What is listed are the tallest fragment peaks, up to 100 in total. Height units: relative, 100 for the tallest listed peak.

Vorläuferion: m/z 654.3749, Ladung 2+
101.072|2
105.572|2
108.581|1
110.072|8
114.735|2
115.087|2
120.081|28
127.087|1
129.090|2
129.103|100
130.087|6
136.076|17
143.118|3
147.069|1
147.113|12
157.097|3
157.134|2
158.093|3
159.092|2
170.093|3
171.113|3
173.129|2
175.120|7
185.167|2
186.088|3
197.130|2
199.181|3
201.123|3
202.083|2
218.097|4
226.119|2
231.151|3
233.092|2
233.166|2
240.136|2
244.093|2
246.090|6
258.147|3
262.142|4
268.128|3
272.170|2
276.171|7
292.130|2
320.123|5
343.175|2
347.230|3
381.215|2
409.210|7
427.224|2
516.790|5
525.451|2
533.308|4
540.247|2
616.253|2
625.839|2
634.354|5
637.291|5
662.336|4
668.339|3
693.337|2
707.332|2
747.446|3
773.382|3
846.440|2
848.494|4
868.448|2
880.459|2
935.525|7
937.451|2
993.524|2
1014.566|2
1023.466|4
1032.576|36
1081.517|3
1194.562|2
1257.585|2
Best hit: FKPSTLTWSIK
Posterior probability: 99%
Monoisotopic mass: 1306.7285 Da; Precursor error: +5.1 ppm; Matched intensity: 56%; Residues the ladder does not order: F1-K2, S9-I10
Labelled peaks: y1+ at 147.113, y3+ at 347.230, y4+ at 533.308, y5+ at 634.354, y6+ at 747.446, y7+ at 848.494, y8+ at 935.525, y9+ at 1032.576, y9++ at 516.790, b2+ at 276.171, y1-H2O+ at 129.103, y1-NH3+ at 130.087, y9-H2O+ at 1014.566, Imm-F at 120.081, Imm-W at 159.092

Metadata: Origin (species): Saccharomyces cerevisiae. Digestion: trypsin. Fragmentation: HCD.